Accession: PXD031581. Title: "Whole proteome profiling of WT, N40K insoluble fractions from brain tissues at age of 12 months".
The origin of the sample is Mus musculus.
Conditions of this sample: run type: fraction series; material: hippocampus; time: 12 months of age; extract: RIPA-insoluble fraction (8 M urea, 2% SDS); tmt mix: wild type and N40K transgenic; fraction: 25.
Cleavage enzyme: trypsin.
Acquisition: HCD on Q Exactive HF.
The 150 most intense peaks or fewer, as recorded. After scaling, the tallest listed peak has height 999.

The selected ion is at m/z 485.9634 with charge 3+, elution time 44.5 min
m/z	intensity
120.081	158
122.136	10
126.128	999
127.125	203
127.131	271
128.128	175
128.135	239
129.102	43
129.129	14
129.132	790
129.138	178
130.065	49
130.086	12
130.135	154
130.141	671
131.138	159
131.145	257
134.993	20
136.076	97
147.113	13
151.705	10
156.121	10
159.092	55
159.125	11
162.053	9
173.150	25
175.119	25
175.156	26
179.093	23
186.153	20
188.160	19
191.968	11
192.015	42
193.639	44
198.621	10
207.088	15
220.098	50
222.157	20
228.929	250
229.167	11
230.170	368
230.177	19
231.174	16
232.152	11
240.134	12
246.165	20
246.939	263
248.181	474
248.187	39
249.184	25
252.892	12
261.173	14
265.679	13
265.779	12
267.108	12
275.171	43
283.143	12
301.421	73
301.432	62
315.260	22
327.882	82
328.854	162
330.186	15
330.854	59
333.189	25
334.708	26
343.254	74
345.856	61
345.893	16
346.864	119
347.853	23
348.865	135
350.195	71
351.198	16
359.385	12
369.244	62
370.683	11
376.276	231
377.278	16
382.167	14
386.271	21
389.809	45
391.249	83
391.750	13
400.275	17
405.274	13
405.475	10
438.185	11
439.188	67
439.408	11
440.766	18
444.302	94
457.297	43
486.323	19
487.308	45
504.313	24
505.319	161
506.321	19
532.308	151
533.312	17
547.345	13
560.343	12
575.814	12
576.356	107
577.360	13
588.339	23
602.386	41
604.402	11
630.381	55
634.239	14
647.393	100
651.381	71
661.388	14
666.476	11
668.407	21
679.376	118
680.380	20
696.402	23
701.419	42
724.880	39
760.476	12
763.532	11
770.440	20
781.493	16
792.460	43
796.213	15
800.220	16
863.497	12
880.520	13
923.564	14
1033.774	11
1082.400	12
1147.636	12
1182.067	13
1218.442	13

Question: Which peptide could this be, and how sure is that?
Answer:
1) [+229.1629]-RYFIAAEK[+229.1629] 0.99

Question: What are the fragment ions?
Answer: 376.276 = y1, 505.319 = y2, 576.356 = y3, 647.393 = y4, 760.476 = y5, 386.271 = b1, 193.639 = b1^2, 275.171 = b2^2, 696.402 = b3, 880.520 = b5, 440.766 = b5^2, 487.308 = y2-H2O, 532.308 = b2-NH3, 679.376 = b3-NH3, 792.460 = b4-NH3, 863.497 = b5-NH3, 668.407 = a3, 120.081 = immonium F, 136.076 = immonium Y, 230.170 = cleaved tag, 126.128 = reporter ion, 127.125 = reporter ion, 127.131 = reporter ion, 128.128 = reporter ion, 128.135 = reporter ion, 129.129 = reporter ion, 129.132 = reporter ion, 129.138 = reporter ion, 130.135 = reporter ion, 130.141 = reporter ion, 131.138 = reporter ion, 131.145 = reporter ion, 231.174 = cleaved tag M+1, 377.278 = y1 M+1, 506.321 = y2 M+1, 533.312 = b2-NH3 M+1, 577.360 = y3 M+1, 680.380 = b3-NH3 M+1

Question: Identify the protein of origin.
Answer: Ferroxidase HEPHL1 (Hephl1, Q3V1H3), residues 380 to 387.

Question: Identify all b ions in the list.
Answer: b1, b2, b3 and b5.

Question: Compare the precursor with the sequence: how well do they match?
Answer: A theoretical m/z of 485.9623 puts the error at +2.2 ppm.

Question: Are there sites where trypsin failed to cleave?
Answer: 1, located after R1.